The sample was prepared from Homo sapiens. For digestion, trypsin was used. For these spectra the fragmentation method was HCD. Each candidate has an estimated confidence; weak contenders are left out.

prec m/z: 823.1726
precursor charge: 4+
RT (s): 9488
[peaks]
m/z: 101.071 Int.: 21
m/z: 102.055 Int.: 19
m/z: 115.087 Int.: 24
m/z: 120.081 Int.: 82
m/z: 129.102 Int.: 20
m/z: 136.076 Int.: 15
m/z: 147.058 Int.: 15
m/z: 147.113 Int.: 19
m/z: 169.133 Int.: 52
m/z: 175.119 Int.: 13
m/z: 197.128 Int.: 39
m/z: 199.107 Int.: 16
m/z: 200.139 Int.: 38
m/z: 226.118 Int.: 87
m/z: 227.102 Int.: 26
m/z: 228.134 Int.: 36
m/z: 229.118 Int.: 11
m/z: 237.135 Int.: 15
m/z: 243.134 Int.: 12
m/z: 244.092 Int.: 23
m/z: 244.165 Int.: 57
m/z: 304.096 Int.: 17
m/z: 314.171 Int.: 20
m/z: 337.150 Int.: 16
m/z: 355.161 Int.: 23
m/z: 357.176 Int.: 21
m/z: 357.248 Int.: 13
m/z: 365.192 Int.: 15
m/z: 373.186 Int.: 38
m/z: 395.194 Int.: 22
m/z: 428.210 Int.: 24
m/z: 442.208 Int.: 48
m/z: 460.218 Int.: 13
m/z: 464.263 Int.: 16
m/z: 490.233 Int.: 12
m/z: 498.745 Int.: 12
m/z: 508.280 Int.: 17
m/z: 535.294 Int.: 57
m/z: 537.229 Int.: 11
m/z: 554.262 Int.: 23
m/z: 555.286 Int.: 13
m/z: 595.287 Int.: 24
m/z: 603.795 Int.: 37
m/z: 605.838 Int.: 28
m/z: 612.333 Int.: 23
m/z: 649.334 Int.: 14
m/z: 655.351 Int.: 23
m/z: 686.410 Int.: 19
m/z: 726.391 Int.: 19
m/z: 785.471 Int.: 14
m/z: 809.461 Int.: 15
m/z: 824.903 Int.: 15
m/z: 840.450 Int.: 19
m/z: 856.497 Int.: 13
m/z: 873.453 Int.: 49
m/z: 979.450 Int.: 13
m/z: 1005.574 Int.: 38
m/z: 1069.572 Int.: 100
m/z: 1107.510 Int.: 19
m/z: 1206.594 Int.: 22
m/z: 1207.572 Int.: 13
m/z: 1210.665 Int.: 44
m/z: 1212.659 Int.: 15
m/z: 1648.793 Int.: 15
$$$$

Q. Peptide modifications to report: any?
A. Yes, namely oxidation on M27.

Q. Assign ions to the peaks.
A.
- Q immonium, 101.071
- E immonium, 102.055
- F immonium, 120.081
- y1-18, 129.102
- y1, 147.113
- b2, 237.135
- internal-LEA, 314.171
- internal-EPQ-18, 337.150
- internal-EPQ, 355.161
- b3, 365.192
- internal-PQF, 373.186
- y3, 395.194
- internal-PQFS, 460.218
- b4, 464.263
- b9^2, 490.233
- y4, 508.280
- b5, 535.294
- b10^2, 554.262
- b11-17^2, 595.287
- b11^2, 603.795
- b6, 649.334
- y5, 655.351
- y6, 726.391
- y7-64, 809.461
- b15^2, 824.903
- y7, 873.453
- b9, 979.450
- y9-64, 1005.574
- y9, 1069.572
- b10, 1107.510
- b11, 1206.594
- b15, 1648.793

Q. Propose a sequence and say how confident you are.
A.
1. VHQVANSQDQVLEAEPQFSLPVFAFIM[Oxidation]TK - confident

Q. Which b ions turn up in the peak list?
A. b2, b3, b4, b5, b6, b9, b10, b11 and b15.

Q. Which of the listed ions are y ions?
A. y1, y3, y4, y5, y6, y7 and y9.